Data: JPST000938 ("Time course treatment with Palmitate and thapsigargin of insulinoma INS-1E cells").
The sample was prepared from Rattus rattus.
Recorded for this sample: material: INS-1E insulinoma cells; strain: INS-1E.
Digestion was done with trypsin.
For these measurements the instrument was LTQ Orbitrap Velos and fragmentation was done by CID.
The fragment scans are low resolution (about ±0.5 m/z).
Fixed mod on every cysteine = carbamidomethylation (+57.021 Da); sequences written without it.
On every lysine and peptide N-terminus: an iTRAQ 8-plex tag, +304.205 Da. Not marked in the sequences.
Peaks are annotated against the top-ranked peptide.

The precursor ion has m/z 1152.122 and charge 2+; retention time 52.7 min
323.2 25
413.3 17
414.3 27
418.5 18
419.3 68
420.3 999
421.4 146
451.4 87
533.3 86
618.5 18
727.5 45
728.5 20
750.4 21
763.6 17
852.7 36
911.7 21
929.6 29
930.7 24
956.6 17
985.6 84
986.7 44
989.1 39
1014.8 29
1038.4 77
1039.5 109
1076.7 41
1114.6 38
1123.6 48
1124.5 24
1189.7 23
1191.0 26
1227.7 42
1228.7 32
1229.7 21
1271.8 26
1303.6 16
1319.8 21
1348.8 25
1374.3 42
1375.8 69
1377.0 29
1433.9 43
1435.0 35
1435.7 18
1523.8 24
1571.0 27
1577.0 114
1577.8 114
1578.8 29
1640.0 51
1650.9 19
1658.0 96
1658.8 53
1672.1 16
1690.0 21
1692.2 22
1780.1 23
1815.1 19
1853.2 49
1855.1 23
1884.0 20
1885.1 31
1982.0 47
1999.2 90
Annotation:
| m/z | ion |
|---|---|
| 420.3 | b1 |
| 421.4 | b1 iso1 |
| 451.4 | y1 |
| 533.3 | b2 |
| 618.5 | a3 |
| 727.5 | y3 |
| 728.5 | y3 iso1 |
| 852.7 | b5-H2O |
| 911.7 | y5-H2O |
| 929.6 | y5 |
| 985.6 | b6 |
| 986.7 | b6 iso1 |
| 1076.7 | y6 |
| 1114.6 | b7 |
| 1189.7 | y7 |
| 1227.7 | b8 |
| 1228.7 | b8 iso1 |
| 1571.0 | y10 |
| 1577.0 | b11 |
| 1640.0 | y11-H2O |
| 1658.0 | y11 |
| 1658.8 | y11 iso1 |
| 1690.0 | b12 |
| 1853.2 | b13 |
ID: DLISHDELFSDIYK
Assignment confidence: very high, 99%
Modifications: only the fixed ones | Residues the ladder does not order: H5-D6, S10-D11